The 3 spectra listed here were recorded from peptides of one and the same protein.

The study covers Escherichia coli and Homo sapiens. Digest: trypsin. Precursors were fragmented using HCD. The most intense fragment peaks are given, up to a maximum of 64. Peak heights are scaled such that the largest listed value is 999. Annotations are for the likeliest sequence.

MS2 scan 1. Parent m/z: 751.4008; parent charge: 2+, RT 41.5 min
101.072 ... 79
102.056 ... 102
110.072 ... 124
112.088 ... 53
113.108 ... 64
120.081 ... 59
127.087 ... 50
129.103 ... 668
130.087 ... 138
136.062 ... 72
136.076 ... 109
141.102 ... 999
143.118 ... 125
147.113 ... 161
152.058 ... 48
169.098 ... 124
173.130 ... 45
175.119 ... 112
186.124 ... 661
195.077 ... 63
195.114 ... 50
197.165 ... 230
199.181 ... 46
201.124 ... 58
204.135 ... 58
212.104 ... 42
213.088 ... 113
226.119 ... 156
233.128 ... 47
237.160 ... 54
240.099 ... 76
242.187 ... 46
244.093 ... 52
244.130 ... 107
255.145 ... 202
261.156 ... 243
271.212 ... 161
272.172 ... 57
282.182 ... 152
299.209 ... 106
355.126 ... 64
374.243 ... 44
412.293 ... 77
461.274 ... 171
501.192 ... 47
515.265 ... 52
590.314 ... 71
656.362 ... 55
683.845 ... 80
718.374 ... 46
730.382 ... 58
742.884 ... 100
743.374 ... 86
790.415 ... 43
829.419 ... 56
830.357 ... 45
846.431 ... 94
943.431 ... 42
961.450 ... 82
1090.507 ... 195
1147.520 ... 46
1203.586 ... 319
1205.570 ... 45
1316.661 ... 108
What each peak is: 147.113 -> y1+ +K | 261.156 -> y2+ +N | 374.243 -> y3+ +L | 461.274 -> y4+ +S | 590.314 -> y5+ +E | 718.374 -> y6+ +Q | 846.431 -> y7+ +Q | 961.450 -> y8+ +D | 1090.507 -> y9+ +E | 1203.586 -> y10+ +I | 1316.661 -> y11+ +I | 186.124 -> b1+ +[+57.0215]-K | 299.209 -> b2+ +I | 412.293 -> b3+ +I | 656.362 -> b5+ +ED | 129.103 -> y1-H2O+ | 130.087 -> y1-NH3+ | 244.130 -> y2-NH3+ | 282.182 -> b2-NH3+ | 271.212 -> a2+ | 742.884 -> parent-NH3++ | 173.130 -> int(SL-CO) | 201.124 -> int(SL) | 244.093 -> int(DQ) | 501.192 -> int(EDQQ) | 101.072 -> immonium Q | 102.056 -> immonium E
Matches:
1. [+57.0215]-KIIEDQQESLNK (0.85)
2. K[+57.0215]IIEDQQESLNK (0.05)
The fragments leave the site open.

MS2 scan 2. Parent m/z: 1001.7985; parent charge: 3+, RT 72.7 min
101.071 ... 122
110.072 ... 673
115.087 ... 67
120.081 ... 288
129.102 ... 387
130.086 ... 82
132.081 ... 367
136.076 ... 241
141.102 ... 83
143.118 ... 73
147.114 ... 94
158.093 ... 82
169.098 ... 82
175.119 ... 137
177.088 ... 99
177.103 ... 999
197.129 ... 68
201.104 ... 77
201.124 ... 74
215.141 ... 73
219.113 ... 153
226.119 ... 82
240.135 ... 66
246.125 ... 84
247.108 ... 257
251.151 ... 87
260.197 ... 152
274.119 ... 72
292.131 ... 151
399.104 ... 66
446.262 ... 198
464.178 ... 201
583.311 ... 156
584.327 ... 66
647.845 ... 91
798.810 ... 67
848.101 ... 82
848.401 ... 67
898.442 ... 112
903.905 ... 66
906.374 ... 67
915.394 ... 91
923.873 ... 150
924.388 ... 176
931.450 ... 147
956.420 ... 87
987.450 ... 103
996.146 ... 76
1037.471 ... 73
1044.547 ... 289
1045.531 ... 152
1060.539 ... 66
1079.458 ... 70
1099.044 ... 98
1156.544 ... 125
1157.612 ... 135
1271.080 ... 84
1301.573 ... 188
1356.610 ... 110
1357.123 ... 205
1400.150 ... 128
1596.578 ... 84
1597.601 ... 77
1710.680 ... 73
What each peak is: 147.114 -> y1+ +K | 260.197 -> y2+ +I | 446.262 -> y4+ +GE | 583.311 -> y5+ +H | 931.450 -> y8+ +FSN | 1044.547 -> y9+ +L | 1157.612 -> y10+ +I | 647.845 -> y11++ +H | 1099.044 -> y18++ | 1156.544 -> y19++ +D | 1400.150 -> y24++ | 292.131 -> b2+ +[+57.0215]-FS | 464.178 -> b4+ +GD | 798.810 -> b13++ | 923.873 -> b15++ +LH | 129.102 -> y1-H2O+ | 130.086 -> y1-NH3+ | 274.119 -> b2-H2O+ | 1271.080 -> b21-NH3++ | 177.103 -> a1+ | 251.151 -> int(LH) | 101.071 -> immonium Q | 110.072 -> immonium H | 120.081 -> immonium F
Matches:
1. [+57.0215]-FSGDLDDQTC[+57.0215]REDLHILFSNHGEIK (0.85)
2. something unlisted (0.15)

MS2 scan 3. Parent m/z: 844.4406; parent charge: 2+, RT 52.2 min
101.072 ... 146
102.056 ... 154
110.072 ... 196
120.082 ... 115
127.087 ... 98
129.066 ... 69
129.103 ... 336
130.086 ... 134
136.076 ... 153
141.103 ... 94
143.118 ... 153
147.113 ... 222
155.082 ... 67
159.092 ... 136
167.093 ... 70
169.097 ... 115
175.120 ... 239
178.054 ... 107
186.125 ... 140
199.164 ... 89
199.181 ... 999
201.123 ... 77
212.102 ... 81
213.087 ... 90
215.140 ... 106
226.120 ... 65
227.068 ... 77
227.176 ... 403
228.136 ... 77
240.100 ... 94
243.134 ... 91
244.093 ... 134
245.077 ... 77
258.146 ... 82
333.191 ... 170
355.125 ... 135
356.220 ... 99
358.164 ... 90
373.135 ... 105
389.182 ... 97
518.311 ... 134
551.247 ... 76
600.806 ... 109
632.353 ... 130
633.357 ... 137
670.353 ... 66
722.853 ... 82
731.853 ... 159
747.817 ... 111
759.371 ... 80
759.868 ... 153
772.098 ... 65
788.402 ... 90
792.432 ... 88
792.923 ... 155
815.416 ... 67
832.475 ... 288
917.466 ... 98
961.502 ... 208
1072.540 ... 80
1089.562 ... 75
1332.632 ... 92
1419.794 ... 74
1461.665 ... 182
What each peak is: 147.113 -> y1+ +K | 333.191 -> y2+ +W | 518.311 -> y3+ +K[+57.0215] | 632.353 -> y4+ +N | 832.475 -> y6+ +SL | 961.502 -> y7+ +E | 1089.562 -> y8+ +Q | 1332.632 -> y10+ +DQ | 227.176 -> b2+ +II | 356.220 -> b3+ +E | 129.103 -> y1-H2O+ | 130.086 -> y1-NH3+ | 1072.540 -> y8-NH3+ | 600.806 -> y9-NH3++ | 199.181 -> a2+ | 355.125 -> int(EDQ-H2O) | 358.164 -> int(IED) | 373.135 -> int(EDQ) | 101.072 -> immonium Q | 102.056 -> immonium E | 159.092 -> immonium W
Matches:
1. IIEDQQESLNK[+57.0215]WK (0.90)

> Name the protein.
Lupus La protein (SSB, P05455, Homo sapiens).

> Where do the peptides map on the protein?
FSGDLDDQTCREDLHILFSNHGEIK (236-260), KIIEDQQESLNK (317-328), IIEDQQESLNKWK (318-330).

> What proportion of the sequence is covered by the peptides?
10%, that is 39 of 408 residues.